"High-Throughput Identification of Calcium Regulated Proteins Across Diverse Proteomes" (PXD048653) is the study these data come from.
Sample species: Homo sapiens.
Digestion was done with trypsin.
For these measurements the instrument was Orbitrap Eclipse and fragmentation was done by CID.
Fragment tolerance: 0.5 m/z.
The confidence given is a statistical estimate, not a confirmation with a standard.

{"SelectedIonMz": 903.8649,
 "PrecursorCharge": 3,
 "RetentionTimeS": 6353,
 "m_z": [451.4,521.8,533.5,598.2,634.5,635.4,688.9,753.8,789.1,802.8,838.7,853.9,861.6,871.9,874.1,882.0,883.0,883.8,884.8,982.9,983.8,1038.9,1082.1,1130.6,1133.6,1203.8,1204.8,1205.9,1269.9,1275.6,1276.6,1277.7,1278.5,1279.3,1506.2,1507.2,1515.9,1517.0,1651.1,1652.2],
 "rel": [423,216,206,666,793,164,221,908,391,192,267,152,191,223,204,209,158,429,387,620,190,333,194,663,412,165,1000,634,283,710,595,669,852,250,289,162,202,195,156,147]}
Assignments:
  451.4 y1
  883.8 y2
  982.9 y3
  1082.1 y4
  598.2 y5(2+)
  1506.2 y8
  753.8 y8(2+)
  789.1 y9(2+)
  1038.9 y13(2+)
  533.5 b2
  634.5 b3
  1133.6 b7
  1204.8 b8
  1515.9 b11
  635.4 b3+i
  983.8 y3+i
  1205.9 b8+i
  1507.2 y8+i
  1517.0 b11+i
Interpretation: [TMTpro]-NNTPEC[Carbamidomethyl]LAPVDLVVK[TMTpro]K[TMTpro]
Match probability: 0.99
Close rivals: none in contention
Modifications: a TMTpro tag on the N-terminus, carbamidomethylation on C6, a TMTpro tag on K15 and a TMTpro tag on K16 | Precursor error: +0.4 ppm | Share of listed intensity explained: 54% | Bonds covered: 9 of 15 | Source protein: Abasic site processing protein HMCES (HMCES, Q96FZ2) | Protein's organism: Homo sapiens | Neutral mass: 2708.573 Da | Residues whose order the peaks leave open: N1-N2, P4-L7, P9-D11